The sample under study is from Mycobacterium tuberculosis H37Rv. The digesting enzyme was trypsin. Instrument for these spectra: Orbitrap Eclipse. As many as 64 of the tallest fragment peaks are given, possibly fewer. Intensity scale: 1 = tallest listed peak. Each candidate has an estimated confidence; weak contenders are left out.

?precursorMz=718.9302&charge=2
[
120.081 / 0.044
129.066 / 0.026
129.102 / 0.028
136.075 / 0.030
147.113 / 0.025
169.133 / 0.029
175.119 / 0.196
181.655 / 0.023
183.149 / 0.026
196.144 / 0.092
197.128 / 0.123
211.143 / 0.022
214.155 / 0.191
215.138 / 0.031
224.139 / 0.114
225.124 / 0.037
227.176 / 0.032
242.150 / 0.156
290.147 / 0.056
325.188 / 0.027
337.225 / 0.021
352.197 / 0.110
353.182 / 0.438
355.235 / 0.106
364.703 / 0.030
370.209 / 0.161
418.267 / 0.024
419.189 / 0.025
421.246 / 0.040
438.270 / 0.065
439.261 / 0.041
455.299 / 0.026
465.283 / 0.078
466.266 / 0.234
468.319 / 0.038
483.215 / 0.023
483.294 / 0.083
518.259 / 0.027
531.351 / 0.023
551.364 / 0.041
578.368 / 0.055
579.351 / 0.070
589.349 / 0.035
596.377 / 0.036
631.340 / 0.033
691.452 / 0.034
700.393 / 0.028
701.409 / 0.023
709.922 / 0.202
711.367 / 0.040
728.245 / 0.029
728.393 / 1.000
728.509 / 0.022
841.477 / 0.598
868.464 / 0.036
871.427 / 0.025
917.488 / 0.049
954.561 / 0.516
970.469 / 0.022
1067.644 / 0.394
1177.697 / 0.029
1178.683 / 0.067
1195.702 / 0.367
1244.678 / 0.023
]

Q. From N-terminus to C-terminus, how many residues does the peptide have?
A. Peptide length = 12 residues.

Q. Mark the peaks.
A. 175.119: y1 | 290.147: y2 | 419.189: y3 | 518.259: y4 | 631.340: y5 | 728.393: y6 | 364.703: y6++ | 841.477: y7 | 421.246: y7++ | 954.561: y8 | 1067.644: y9 | 1195.702: y10 | 242.150: b2 | 370.209: b3 | 483.294: b4 | 596.377: b5 | 711.367: y6-NH3 | 1177.697: y10-H2O | 1178.683: y10-NH3 | 589.349: y10-H2O++ | 224.139: b2-H2O | 225.124: b2-NH3 | 352.197: b3-H2O | 353.182: b3-NH3 | 465.283: b4-H2O | 466.266: b4-NH3 | 578.368: b5-H2O | 579.351: b5-NH3 | 691.452: b6-H2O | 214.155: a2 | 455.299: a4 | 709.922: precursor-H2O++ | 183.149: internal LP-CO | 211.143: internal LP | 227.176: internal LL | 355.235: internal LQL | 468.319: internal LQLL

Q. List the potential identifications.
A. QLQLLLPLVEDR
ID confidence: 0.99
Not ruled out: none in contention

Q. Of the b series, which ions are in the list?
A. b2, b3, b4 and b5.

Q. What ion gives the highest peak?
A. m/z 728.393 is y6: the last 6 residues (PLVEDR), charge 1+.

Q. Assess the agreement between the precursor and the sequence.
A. The mass error is +4.2 ppm, as the calculated m/z is 718.9272.

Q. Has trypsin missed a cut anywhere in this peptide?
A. None.